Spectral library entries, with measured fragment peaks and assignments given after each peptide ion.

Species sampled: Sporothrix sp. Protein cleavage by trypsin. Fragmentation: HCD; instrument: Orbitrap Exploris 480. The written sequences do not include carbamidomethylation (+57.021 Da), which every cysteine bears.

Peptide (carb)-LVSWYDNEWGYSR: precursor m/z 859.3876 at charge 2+
120.081 = 18.8
129.102 = 79.5 a1+
132.081 = 6.8
136.076 = 22.4 immonium Y
147.113 = 6.6
157.097 = 91.3 b1+
159.092 = 59.9 immonium W
175.119 = 19.9 y1+
184.073 = 5.6
185.165 = 15.4
187.087 = 6.9
187.108 = 6.3 internal VS
201.033 = 8.7
211.145 = 6.3
213.160 = 8.9
218.060 = 56.8
223.108 = 15.1 internal YS-CO
226.119 = 6.5
230.114 = 12.2
240.134 = 23.3
245.124 = 5.6 y2-NH3+
246.124 = 19.2 internal SW-CO
251.103 = 10.8 internal YS
256.166 = 50.8 b2+
262.151 = 25.4 y2+
274.119 = 21.7 internal SW
282.181 = 15.9
300.193 = 5.6
308.124 = 20.0 internal GYS
325.187 = 50.2 b3-H2O+
331.144 = 30.6
343.198 = 20.3 b3+
355.175 = 5.8
418.267 = 8.7
425.215 = 9.7 y3+
482.236 = 31.0 y4+
511.267 = 13.4 b4-H2O+
517.244 = 5.8
602.393 = 7.5
668.316 = 41.2 y5+
715.478 = 6.8
797.358 = 11.8 y6+
841.445 = 7.3
901.576 = 11.2
911.400 = 43.9 y7+
954.488 = 8.3
955.495 = 13.3
1009.401 = 7.2 y8-NH3+
1014.671 = 5.7
1026.428 = 57.4 y8+
1068.578 = 10.4
1129.689 = 10.5
1172.467 = 7.9 y9-NH3+
1181.656 = 7.6
1189.491 = 100.0 y9+
1200.735 = 8.1
1201.754 = 5.7
1287.753 = 28.6
1309.721 = 13.1
1375.572 = 30.5 y10+
1386.823 = 13.0
1445.587 = 8.6 y11-NH3+
1462.606 = 51.6 y11+
1561.665 = 9.3 y12+
Match confidence: very likely

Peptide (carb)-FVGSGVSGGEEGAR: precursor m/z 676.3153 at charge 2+
120.081 = 100.0 immonium F
129.103 = 56.7
130.087 = 14.7
136.076 = 48.0
141.102 = 16.0
143.118 = 48.2
147.077 = 13.7
147.113 = 31.9
155.081 = 13.5
157.096 = 11.4
163.087 = 40.9 a1+
169.098 = 28.8
169.134 = 13.1
171.076 = 11.5
171.113 = 29.2
175.119 = 36.3 y1+
183.149 = 10.9
191.082 = 49.7 b1+
197.129 = 22.4
210.025 = 40.3
217.136 = 34.8
218.134 = 14.4
219.151 = 13.5
226.119 = 26.6 internal VGS-H2O
230.114 = 12.9
233.128 = 14.8
244.130 = 50.3 internal VGS
244.166 = 21.5
263.104 = 23.4
273.158 = 10.6
290.150 = 16.3 b2+
319.162 = 10.6
334.139 = 27.0
341.181 = 12.1
347.172 = 19.0 b3+
430.233 = 14.1
431.233 = 16.8
432.225 = 11.2 y4+
433.210 = 12.4
473.217 = 12.3 b5-H2O+
491.214 = 11.1
495.742 = 12.5
527.279 = 17.0
528.283 = 68.8
535.755 = 11.7
592.280 = 28.2
618.283 = 11.9 y6+
672.331 = 26.8
736.330 = 57.7
762.338 = 75.1 y8+
785.422 = 12.8
802.384 = 21.3
849.416 = 27.0
861.414 = 13.6 y9+
918.419 = 31.3 y10+
920.449 = 21.9
926.492 = 13.1
971.477 = 10.7
990.471 = 18.4
1005.456 = 17.2 y11+
1035.483 = 14.8
1062.484 = 48.9 y12+
1070.505 = 34.7
1161.564 = 11.2 y13+
Match confidence: very likely